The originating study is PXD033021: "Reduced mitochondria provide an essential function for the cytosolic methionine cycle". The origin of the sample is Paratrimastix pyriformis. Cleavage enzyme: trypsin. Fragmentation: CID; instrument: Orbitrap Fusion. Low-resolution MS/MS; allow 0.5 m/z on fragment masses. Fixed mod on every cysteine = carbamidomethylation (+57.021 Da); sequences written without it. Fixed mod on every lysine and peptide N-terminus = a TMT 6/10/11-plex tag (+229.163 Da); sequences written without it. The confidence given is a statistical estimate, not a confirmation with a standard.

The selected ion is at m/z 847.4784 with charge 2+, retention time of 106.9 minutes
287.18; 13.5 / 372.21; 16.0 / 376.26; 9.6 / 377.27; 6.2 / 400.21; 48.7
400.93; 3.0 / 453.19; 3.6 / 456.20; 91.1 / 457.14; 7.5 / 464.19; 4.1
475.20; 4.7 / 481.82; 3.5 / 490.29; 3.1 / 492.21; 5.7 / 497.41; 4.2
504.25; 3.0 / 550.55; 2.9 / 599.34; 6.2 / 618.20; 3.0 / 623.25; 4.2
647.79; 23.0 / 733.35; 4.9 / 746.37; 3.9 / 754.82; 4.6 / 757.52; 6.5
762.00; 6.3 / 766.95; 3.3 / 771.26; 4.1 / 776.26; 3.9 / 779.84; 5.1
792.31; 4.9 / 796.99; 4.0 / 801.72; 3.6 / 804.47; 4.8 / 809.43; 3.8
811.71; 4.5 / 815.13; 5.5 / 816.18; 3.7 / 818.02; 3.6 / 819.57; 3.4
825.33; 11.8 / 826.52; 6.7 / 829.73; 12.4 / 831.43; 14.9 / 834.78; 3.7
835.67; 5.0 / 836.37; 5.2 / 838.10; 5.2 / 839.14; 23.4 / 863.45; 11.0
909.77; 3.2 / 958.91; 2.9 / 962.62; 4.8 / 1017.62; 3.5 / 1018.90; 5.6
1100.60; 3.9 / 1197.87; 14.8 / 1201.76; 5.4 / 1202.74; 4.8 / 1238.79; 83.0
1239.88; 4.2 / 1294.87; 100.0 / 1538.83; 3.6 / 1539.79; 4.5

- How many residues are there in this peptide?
  Its length is 14 residues.

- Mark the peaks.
  456.20 y_4, 831.43 y_7, 1100.60 y_10, 1197.87 y_11, 599.34 y_11^2, 1294.87 y_12, 647.79 y_12^2, 287.18 b_1, 400.21 b_2, 497.41 b_3, 792.31 b_6, 863.45 b_7, 1238.79 b_10, 372.21 a_2, 457.14 y_4 iso1, 1239.88 b_10 iso1

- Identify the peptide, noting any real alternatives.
  GLPPPTAPYDPLAR (99%)